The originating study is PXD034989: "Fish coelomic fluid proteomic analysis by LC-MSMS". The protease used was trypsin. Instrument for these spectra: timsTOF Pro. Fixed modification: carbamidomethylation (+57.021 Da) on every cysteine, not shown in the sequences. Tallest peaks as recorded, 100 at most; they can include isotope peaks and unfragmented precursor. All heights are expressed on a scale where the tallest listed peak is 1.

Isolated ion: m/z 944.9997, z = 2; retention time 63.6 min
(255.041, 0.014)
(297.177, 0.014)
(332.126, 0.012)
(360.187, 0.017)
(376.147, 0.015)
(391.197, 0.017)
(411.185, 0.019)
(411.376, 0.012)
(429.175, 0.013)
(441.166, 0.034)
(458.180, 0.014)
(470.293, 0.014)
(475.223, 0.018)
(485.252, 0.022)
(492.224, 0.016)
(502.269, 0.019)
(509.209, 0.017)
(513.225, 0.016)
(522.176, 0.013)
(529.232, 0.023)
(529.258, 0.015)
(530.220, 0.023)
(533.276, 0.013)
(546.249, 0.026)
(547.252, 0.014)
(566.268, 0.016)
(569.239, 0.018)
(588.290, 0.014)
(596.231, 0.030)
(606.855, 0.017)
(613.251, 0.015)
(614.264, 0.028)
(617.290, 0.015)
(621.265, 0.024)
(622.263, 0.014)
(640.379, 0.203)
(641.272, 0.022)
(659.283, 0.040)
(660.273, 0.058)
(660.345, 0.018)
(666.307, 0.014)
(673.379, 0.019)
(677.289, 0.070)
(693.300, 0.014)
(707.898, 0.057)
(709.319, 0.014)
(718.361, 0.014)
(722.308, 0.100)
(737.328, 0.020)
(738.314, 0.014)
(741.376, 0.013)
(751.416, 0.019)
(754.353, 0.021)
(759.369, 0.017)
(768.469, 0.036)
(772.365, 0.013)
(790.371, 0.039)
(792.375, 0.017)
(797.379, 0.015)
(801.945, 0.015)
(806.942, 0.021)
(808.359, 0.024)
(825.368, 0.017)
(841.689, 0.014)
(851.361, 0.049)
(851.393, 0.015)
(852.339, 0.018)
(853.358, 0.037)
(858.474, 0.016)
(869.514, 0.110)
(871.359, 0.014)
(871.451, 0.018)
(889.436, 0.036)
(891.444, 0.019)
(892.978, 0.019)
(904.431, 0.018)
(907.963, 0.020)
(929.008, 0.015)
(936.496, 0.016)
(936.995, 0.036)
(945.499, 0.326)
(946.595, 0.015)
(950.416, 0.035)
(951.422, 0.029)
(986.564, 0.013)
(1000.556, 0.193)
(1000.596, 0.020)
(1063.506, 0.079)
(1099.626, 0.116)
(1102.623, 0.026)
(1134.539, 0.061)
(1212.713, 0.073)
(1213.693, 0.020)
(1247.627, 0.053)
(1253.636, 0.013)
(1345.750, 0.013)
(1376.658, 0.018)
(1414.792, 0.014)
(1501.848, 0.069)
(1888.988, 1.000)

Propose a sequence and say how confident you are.
SSNVSAMLVMTKPLTGPR
Estimated probability: 0.99

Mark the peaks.
458.180: b5-NH3; 475.223: b5; 529.232: b6-NH3; 546.249: b6; 547.252: b6 iso1; 606.855: y11²⁺; 640.379: y6; 659.283: b7-H2O; 660.273: b7-NH3; 677.289: b7; 707.898: y13²⁺; 751.416: y14²⁺; 768.469: y7; 772.365: b8-H2O; 790.371: b8; 869.514: y8; 889.436: b9; 892.978: y17-NH3²⁺; 936.496: precursor-NH3²⁺; 1000.556: y9; 1099.626: y10; 1212.713: y11; 1414.792: y13; 1888.988: precursor